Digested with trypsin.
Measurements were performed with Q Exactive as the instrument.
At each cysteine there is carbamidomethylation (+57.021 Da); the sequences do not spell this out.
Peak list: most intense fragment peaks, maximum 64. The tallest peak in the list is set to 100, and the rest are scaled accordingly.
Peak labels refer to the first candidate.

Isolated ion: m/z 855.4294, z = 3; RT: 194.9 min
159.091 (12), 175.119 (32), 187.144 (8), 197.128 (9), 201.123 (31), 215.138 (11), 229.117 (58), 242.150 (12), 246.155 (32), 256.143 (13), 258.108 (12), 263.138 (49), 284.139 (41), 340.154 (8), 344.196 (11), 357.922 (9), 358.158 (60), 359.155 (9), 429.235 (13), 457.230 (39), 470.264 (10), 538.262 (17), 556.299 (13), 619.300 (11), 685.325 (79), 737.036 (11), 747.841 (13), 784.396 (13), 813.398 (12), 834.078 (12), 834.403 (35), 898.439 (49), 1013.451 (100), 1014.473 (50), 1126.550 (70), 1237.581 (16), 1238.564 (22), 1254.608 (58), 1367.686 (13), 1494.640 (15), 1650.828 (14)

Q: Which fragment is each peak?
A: 175.119 -> y1; 246.155 -> y2; 538.262 -> y4; 685.325 -> y5; 784.396 -> y6; 898.439 -> y7; 1013.451 -> y8; 1126.550 -> y9; 1254.608 -> y10; 1367.686 -> y11; 1650.828 -> y13; 229.117 -> b2; 358.158 -> b3; 457.230 -> b4; 556.299 -> b5; 813.398 -> b7; 1237.581 -> y10-NH3; 619.300 -> y10-NH3++; 340.154 -> b3-H2O; 201.123 -> a2; 429.235 -> a4; 242.150 -> internal LQ; 256.143 -> internal PW-CO; 258.108 -> internal QE; 284.139 -> internal PW; 359.155 -> internal QET; 159.091 -> immonium W

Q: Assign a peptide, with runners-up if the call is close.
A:
1. VEEVVQETPWLQIDNVFYEAR (prob. 99%)

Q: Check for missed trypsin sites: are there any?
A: No, none.

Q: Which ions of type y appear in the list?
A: y1, y2, y4, y5, y6, y7, y8, y9, y10, y11 and y13.